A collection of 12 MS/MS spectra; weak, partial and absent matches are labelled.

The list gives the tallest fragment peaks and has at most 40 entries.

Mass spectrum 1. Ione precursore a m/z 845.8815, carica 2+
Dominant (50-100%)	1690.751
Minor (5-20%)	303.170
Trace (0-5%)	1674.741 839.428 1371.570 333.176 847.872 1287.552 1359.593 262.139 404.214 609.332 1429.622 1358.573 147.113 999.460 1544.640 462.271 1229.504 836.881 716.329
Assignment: YK[Dimethyl]AAFTEC[Carbamidomethyl]C[Carbamidomethyl]QAADK
Probability: 90%
Labelled peaks:
ion	m/z
prec	1690.75
b2-NH3	303.17
b7	839.43
y12	1371.57
y3	333.18
b10	1287.55
y2	262.14
y4	404.21
b5	609.33
b12	1429.62
b11	1358.57
y1	147.11
b8	999.46
b13	1544.64
b4	462.27
y10	1229.50
prec-H2O 2+	836.88

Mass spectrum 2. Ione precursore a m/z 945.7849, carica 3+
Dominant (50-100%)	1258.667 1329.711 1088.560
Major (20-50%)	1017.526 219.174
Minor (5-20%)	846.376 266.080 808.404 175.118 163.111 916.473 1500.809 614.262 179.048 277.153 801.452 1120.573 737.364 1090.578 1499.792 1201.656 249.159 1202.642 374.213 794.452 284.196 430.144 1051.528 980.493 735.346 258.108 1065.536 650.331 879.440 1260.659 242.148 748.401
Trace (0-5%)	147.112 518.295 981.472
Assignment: E[Methyl]K[Methyl]LC[Carbamidomethyl]YVALDFEQEMATAASSSSLEK
Probability: 15%
Not ruled out: EK[Methyl]LC[Carbamidomethyl]YVALD[Methyl]FEQEMATAASSSSLEK, 15%
Labelled peaks under the best match:
ion	m/z
y8	808.40
b9	1120.57
y7	737.36
y11	1051.53
y10	980.49
y6	650.33
y9	879.44
y1	147.11

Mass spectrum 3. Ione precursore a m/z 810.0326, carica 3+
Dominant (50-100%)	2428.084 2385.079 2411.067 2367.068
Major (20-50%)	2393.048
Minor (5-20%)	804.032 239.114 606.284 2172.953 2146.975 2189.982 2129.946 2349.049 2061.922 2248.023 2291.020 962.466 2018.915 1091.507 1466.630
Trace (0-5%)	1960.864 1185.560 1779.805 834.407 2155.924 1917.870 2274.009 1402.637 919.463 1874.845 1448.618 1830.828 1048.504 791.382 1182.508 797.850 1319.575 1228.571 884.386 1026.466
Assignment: HTQTSSGGQAASSHEQAR[Deamidated]SSAGER
Probability: 40%
Labelled peaks:
ion	m/z
prec	2428.08
prec-H2O 3+	804.03
b2	239.11
y6	606.28
y22-NH3	2172.95
y22	2189.98
y21	2061.92
y23	2291.02
y9	962.47
y10	1091.51
b15	1466.63
y20	1960.86
y8	834.41
y23-NH3	2274.01
y13	1402.64
b15-H2O	1448.62
b13-H2O	1182.51
b16 2+	797.85
b14-H2O	1319.58
y11	1228.57
b9	884.39
b11	1026.47

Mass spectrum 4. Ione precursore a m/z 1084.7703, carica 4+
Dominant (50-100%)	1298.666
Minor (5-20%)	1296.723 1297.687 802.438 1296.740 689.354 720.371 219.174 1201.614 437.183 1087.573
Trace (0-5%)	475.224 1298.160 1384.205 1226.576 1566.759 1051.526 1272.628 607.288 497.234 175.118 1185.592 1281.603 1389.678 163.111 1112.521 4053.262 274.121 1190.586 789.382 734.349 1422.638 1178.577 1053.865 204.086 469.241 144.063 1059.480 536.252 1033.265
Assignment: unknown

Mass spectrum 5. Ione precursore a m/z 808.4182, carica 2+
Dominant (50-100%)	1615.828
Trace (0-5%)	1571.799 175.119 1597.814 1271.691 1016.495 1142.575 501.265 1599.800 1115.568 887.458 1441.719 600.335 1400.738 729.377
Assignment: TNEK[Dimethyl]VELQELNDR
Probability: 40%
Labelled peaks:
ion	m/z
prec	1615.83
y1	175.12
y10	1271.69
y8	1016.50
b4	501.27
y9	1115.57
y7	887.46
b12	1441.72
b5	600.34
y11	1400.74
b6	729.38

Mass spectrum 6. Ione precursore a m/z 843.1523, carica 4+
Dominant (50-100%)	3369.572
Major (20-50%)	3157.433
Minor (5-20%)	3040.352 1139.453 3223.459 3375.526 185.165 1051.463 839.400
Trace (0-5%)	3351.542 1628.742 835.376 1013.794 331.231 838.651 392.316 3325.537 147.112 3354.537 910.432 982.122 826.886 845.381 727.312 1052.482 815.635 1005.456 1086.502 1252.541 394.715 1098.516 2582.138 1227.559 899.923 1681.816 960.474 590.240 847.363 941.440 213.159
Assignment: LVTDLTK[Methyl]VHTEC[Carbamidomethyl]C[Carbamidomethyl]HGDLLEC[Carbamidomethyl]ADDRADLAK
Probability: 20%
Not ruled out: LVTDLTKVHTE[Methyl]C[Carbamidomethyl]C[Carbamidomethyl]HGDLLEC[Carbamidomethyl]ADDRADLAK, 5%; LVTD[Methyl]LTKVHTEC[Carbamidomethyl]C[Carbamidomethyl]HGDLLEC[Carbamidomethyl]ADDRADLAK, 5%
Labelled peaks under the best match:
ion	m/z
prec	3369.57
y27	3157.43
b28	3223.46
a2	185.17
b27 3+	1051.46
y28 2+	1628.74
b26 3+	1013.79
y3	331.23
prec-H2O 4+	838.65
y1	147.11
y7 2+	394.72
b22	2582.14
y16 2+	899.92
b2	213.16

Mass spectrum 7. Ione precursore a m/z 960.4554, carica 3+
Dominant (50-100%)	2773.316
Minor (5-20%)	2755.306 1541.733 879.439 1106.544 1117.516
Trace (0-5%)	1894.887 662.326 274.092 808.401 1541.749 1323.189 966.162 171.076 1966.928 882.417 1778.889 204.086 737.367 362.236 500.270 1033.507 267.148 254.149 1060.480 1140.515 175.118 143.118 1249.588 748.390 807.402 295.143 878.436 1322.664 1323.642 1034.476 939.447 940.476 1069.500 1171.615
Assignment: EK[Methyl]LC[Carbamidomethyl]YVALDFEQEMAMVASSSSLEK
Probability: 30%
Not ruled out: E[Methyl]KLC[Carbamidomethyl]YVALDFEQEMAMVASSSSLEK, 10%
Labelled peaks under the best match:
ion	m/z
b9	1106.54
y8	808.40
y7	737.37
b2-H2O	254.15
b6	807.40
b7	878.44

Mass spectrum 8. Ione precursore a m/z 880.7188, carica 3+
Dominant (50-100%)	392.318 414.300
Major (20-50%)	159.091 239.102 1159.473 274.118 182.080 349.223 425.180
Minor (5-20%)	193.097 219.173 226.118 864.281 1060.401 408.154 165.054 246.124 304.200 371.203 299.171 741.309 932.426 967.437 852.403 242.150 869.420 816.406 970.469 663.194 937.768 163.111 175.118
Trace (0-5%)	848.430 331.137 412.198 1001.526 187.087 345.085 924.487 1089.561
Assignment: DSC[Carbamidomethyl]QGDSGGPVVC[Carbamidomethyl]NGQLQGIVSWGY
Probability: 90%
Labelled peaks:
ion	m/z
immonium W	159.09
y2	239.10
b12	1159.47
y1	182.08
y3	425.18
b9	864.28
b11	1060.40
internal GQL	299.17
b6	663.19
internal SWG	331.14
b3-H2O	345.09

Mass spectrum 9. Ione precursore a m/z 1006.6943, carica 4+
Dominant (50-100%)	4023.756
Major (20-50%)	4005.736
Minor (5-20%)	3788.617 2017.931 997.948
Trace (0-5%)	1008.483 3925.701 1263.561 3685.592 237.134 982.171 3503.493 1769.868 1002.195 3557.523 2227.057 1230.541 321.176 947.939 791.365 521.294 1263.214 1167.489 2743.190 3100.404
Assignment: VHTEC[Carbamidomethyl]C[Carbamidomethyl]HGDLLEC[Carbamidomethyl]ADDRADLAK[Methyl]YIC[Carbamidomethyl]ENQDSISSK
Probability: 30%
Labelled peaks:
ion	m/z
prec	4023.76
y11-NH3	1263.56
b31-H2O	3685.59
b2	237.13
b29	3503.49
y15	1769.87
prec-H2O 4+	1002.20
y30	3557.52
y19	2227.06
y3	321.18
y5	521.29
y32 3+	1263.21
y10	1167.49
y27	3100.40

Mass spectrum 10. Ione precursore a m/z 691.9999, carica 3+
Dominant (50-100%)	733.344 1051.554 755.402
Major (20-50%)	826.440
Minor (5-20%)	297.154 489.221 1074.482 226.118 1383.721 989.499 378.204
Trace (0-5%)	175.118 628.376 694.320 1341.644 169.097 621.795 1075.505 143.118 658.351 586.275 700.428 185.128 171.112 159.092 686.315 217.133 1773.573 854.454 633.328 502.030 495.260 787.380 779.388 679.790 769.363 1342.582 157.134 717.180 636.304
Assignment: LAENQK[Methyl]SC[Carbamidomethyl]EPAVPFPC[Carbamidomethyl]GR
Probability: 20%
Not ruled out: LAE[Methyl]NQKSC[Carbamidomethyl]EPAVPFPC[Carbamidomethyl]GR, 10%; LAENQKSC[Carbamidomethyl]E[Methyl]PAVPFPC[Carbamidomethyl]GR, 10%
Labelled peaks under the best match:
ion	m/z
y6	733.34
y4	489.22
b9	1074.48
y1	175.12
b12	1341.64
b11 2+	621.80
b10 2+	586.28
b2	185.13
prec-NH3 3+	686.32
y12-H2O 2+	679.79
a2	157.13

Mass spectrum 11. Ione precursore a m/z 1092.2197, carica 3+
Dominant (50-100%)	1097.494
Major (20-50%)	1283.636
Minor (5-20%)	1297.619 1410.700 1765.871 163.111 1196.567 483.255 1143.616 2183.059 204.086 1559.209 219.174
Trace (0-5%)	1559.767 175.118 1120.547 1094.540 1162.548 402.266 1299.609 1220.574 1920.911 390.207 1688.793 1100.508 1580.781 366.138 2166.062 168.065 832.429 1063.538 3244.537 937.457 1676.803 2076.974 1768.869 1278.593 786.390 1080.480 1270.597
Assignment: MK[Methyl]EIAEAYLGYPVTNAVITVPAYFNDSQR
Probability: 20%
Not ruled out: MKE[Methyl]IAEAYLGYPVTNAVITVPAYFNDSQR, 5%; MKEIAE[Methyl]AYLGYPVTNAVITVPAYFNDSQR, 5%
Labelled peaks under the best match:
ion	m/z
y9	1097.49
b11	1283.64
y11	1297.62
y12	1410.70
b16	1765.87
y10	1196.57
internal PVTNA	483.26
y1	175.12
y3	390.21
b14	1580.78
b9	1063.54
b15-H2O	1676.80
y9-NH3	1080.48

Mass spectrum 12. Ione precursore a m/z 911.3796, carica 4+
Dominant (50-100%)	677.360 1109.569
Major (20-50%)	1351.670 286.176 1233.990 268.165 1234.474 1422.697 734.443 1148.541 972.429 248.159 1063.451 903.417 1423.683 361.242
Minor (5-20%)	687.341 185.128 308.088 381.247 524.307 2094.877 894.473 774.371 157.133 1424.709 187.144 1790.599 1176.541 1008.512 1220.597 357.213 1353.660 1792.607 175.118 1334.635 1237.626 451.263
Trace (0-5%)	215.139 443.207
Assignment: RATAESASEC[Carbamidomethyl]LPC[Carbamidomethyl]DC[Carbamidomethyl]N[Deamidated]GRSQEC[Carbamidomethyl]YFDPELYR
Probability: 80%
Not ruled out: RATAESASEC[Carbamidomethyl]LPC[Carbamidomethyl]DC[Carbamidomethyl]NGRSQ[Deamidated]EC[Carbamidomethyl]YFDPELYR, 10%
Labelled peaks under the best match:
ion	m/z
y5	677.36
y19 2+	1233.99
a11	1148.54
b10	1063.45
b9	903.42
b7	687.34
y16	2094.88
b8	774.37
b11	1176.54
y1	175.12
y3	451.26
b9-H2O 2+	443.21

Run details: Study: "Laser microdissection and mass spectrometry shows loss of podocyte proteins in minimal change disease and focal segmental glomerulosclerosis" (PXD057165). The sample derives from Homo sapiens. The peptides come from proteins digested with trypsin. MS/MS acquired on Q Exactive.